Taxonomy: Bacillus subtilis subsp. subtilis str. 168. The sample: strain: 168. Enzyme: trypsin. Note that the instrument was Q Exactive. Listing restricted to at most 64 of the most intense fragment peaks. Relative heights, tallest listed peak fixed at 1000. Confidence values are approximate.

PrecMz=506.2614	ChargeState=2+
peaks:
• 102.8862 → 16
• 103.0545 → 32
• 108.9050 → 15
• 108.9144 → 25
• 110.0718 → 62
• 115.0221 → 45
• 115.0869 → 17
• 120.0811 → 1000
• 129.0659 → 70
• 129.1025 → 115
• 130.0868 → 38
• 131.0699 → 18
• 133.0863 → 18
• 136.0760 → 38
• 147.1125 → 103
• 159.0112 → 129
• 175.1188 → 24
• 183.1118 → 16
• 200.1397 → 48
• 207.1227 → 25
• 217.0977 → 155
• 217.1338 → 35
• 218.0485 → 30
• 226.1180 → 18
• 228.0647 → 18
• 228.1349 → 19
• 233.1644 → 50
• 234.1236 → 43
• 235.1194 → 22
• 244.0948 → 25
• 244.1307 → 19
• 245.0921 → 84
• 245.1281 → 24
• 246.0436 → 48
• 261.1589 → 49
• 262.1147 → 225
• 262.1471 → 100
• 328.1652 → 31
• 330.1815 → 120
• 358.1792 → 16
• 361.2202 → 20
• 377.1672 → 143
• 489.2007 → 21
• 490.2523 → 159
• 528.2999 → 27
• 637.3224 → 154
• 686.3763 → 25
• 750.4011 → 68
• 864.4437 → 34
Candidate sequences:
1. FNIFLDDK - secure, 99%
Modifications: none; Chemical formula: C48H70N10O14; Theoretical neutral mass: 1010.5073 Da; Matched intensity: 65%; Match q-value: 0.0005; From protein: Regulatory protein RecX (recX, O31575); Taxon: Bacillus subtilis
Peak identities:
147.1125: y1+
377.1672: y3+
490.2523: y4+
637.3224: y5+
750.4011: y6+
864.4437: y7+
262.1147: b2+
129.1025: y1-H2O+
130.0868: y1-NH3+
244.1307: y2-H2O+
245.0921: b2-NH3+
358.1792: b3-NH3+
234.1236: a2+
200.1397: int. NI-CO
228.1349: int. NI
233.1644: int. IF-CO
261.1589: int. IF
120.0811: Imm-F